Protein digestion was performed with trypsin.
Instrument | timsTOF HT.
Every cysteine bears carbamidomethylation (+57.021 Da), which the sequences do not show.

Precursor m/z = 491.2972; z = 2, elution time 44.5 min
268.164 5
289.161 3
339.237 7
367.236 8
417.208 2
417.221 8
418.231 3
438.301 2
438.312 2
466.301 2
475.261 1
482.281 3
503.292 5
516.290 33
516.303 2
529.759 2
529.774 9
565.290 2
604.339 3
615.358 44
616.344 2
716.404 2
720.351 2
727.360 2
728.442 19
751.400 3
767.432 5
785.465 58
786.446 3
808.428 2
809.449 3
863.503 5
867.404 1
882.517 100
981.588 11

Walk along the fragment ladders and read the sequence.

The neutral mass of the precursor (m/z 491.2972, 2+) is 980.580 Da.

y ions, from the C-terminus, starting at water plus a proton (19.018):
y2 289.161: +270.143 = maybe N + R; order not shown
y3 417.221: +128.060 = Q
y4 516.290: +99.069 = V
y5 615.358: +99.068 = V
y6 728.442: +113.084 = L/I
y7 785.465: +57.023 = G
y8 882.517: +97.052 = P
From the end of the y ladder to the whole peptide (MH+): 99.07 = V

b series from the N-terminal end, starting value H+ (1.007):
b ion 367.236: +366.229 = residues left unassigned
b ion 466.301: +99.065 = V

Putting the steps together: VPGLVVQ[270.143 Da]. This is not a full sequence. Read L as L or I.

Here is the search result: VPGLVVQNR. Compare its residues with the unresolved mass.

270.143: NR, 270.144 by calculation
The peptide's calculated mass is 980.577 Da.

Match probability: 0.99
Annotation:
289.161: y2
417.221: y3
516.290: y4
615.358: y5
728.442: y6
785.465: y7
882.517: y8
367.236: b4
466.301: b5
339.237: a4
981.588: precursor
268.164: internal PGL